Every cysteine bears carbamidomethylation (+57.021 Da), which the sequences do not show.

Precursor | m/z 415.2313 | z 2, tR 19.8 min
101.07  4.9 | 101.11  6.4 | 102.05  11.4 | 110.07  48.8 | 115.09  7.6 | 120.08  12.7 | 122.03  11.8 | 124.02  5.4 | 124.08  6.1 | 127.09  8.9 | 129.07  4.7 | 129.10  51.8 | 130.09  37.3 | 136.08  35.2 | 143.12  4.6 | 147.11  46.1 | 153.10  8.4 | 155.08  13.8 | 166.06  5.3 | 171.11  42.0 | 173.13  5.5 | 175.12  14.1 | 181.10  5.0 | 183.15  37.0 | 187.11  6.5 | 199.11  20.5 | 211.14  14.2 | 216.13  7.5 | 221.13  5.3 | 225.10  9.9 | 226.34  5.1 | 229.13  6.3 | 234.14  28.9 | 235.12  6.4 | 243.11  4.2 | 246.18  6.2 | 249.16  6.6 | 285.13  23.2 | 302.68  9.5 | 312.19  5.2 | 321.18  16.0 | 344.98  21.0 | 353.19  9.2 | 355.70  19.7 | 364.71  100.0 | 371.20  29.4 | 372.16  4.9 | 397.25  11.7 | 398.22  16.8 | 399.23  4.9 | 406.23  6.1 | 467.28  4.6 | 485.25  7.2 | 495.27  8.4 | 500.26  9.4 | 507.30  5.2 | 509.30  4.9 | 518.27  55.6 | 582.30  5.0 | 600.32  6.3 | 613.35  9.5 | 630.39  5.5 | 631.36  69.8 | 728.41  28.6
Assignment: TPLFHSK
Estimated probability: 99%
Mods: none; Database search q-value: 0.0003; Protein: Semaphorin-7A (SEMA7A, O75326); Residues: 399-405; Species: Homo sapiens; Observed mass: 828.448 Da; Residues whose order the peaks leave open: none
Marked peaks:
101.11	Imm-K
110.07	Imm-H
120.08	Imm-F
129.10	y1-H2O
130.09	y1-NH3
147.11	y1
171.11	a2
181.10	b2-H2O
183.15	int. PL-CO
199.11	b2
211.14	int. PL
216.13	y2-H2O
225.10	int. HS
234.14	y2
285.13	int. FH
312.19	b3
353.19	y3-H2O
355.70	y6-H2O++
364.71	y6++
371.20	y3
398.22	int. LFH
406.23	prec-H2O++
485.25	int. LFHS
495.27	int. PLFH
500.26	y4-H2O
518.27	y4
582.30	int. PLFHS
613.35	y5-H2O
631.36	y5
728.41	y6

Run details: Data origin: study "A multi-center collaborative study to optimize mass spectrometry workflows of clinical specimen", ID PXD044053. Species sampled: Homo sapiens. For digestion, trypsin was used. The fragments were produced by HCD.